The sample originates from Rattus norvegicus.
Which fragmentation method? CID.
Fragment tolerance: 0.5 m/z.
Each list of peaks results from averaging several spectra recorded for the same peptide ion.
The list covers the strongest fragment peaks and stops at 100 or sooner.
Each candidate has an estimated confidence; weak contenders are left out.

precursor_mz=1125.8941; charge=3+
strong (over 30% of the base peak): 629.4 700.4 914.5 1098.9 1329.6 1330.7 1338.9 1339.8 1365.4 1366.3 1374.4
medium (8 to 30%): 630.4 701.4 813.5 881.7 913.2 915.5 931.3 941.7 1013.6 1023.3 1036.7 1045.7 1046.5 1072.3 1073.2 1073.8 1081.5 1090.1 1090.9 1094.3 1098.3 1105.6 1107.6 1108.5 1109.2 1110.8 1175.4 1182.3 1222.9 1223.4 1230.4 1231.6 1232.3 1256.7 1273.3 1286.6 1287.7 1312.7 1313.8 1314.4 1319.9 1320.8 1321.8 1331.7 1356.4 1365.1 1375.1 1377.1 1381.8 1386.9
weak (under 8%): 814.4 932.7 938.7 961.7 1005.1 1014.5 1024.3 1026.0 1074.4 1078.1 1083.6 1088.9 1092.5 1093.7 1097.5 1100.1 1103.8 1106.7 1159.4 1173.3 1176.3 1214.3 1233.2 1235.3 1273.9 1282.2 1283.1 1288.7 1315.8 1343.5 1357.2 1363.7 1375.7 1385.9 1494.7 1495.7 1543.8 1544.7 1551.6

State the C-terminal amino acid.
It is arginine (R).

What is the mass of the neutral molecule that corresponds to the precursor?
In daltons, 3374.660, from (m/z − 1.00728) × 3.

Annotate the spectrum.
629.4 y5, 700.4 y6 +A, 813.5 y7 +L, 914.5 y8 +T, 1013.6 y9 +V, 1286.6 y11 +C[+57.0215]I, 1385.9 y12 +V, 913.2 y16++, 941.7 y17++ +G, 1023.3 y18++ +Y, 1073.8 y19++ +T, 1109.2 y20++ +A, 1494.7 b14, 881.7 b17++ +GPL, 1045.7 b20++ +DNV, 1182.3 b22++ +C[+57.0215]I, 1231.6 b23++ +V, 1282.2 b24++ +T, 1338.9 b25++ +L, 1374.4 b26++ +A, 1543.8 b29++ +PEL, 1036.7 b20-H2O++, 1329.6 b25-H2O++, 1365.4 b26-H2O++, 630.4 y5 M+1, 701.4 y6 M+1, 915.5 y8 M+1, 1014.5 y9 M+1, 1287.7 y11 M+1, 1495.7 b14 M+1

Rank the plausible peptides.
SFGANAFHDVLATYGPLDNVC[+57.0215]IVTLAPELDR
Est. probability: 0.99
Other possibilities: n/a

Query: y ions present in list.
y5, y6, y7, y8, y9, y11, y12, y16, y17, y18, y19 and y20.